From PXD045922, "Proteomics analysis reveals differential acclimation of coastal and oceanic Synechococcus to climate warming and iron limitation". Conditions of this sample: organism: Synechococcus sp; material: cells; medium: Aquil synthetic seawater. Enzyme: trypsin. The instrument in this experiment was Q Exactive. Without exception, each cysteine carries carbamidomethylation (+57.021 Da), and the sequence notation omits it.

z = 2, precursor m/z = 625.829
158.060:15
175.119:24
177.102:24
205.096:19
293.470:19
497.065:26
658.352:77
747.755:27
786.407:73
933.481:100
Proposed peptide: GFIFGAPLASDR (confidence 90%)
Formula: C58H87N15O16
Share of listed intensity explained: 79%
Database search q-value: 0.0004
Observed mass: 1249.643 Da
What each peak is:
m/z 175.119: y1+
m/z 177.102: a2+
m/z 205.096: b2+
m/z 658.352: y6+
m/z 786.407: y8+
m/z 933.481: y9+